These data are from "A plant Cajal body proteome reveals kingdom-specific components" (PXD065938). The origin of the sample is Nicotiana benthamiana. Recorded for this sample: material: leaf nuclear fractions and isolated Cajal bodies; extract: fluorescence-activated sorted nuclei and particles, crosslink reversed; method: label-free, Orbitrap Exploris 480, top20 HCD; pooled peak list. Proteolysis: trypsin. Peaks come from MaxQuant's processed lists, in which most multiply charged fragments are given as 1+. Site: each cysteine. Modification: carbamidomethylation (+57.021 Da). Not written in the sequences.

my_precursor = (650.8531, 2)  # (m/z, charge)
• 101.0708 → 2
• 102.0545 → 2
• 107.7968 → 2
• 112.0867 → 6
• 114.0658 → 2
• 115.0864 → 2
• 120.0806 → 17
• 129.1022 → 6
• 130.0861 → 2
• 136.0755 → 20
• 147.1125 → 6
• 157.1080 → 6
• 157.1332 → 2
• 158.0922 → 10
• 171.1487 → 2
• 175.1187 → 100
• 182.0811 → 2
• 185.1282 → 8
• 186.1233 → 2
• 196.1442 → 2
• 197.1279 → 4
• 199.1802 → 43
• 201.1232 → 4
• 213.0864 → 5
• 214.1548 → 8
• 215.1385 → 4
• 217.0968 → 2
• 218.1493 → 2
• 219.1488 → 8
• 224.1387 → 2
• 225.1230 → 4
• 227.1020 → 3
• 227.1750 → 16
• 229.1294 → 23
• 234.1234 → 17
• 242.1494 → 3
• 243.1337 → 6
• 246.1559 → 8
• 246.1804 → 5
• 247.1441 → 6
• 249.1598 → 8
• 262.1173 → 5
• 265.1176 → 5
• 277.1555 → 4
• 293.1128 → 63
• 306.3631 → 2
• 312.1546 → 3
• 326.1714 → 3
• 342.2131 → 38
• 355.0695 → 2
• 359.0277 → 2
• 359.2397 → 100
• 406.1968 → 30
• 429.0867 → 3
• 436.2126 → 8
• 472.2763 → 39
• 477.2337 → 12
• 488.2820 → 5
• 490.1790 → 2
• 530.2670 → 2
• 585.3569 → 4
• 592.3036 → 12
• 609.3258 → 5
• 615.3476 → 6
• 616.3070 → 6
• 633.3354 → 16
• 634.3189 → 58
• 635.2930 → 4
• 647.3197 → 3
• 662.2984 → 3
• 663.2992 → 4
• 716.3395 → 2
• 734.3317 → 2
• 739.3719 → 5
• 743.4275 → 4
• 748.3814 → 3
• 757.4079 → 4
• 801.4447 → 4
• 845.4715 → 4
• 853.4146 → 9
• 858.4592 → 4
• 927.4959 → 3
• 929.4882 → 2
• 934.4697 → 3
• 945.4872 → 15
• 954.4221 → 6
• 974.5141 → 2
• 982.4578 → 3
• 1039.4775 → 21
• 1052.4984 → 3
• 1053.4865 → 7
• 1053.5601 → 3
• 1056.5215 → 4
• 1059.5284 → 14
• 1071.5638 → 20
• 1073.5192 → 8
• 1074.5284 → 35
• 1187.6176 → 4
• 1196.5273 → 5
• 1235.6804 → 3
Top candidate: IIESDSAIPEVK
Est. probability: 99%
Other candidates: -
Modifications: none
Molecular formula: C57H97N13O21
Matched intensity: 19%
Neutral mass: 1299.692 Da
Peak labels:
immonium E: 102.0545
y1-H2O: 129.1022
y1-NH3: 130.0861
y1: 147.1125
a2: 199.1802
b2: 227.1750
y2: 246.1804
y4: 472.2763
y5: 585.3569
b7: 716.3395
y7: 743.4275
y8: 858.4592
y9: 945.4872
y10-H2O: 1056.5215
y10: 1074.5284
y11: 1187.6176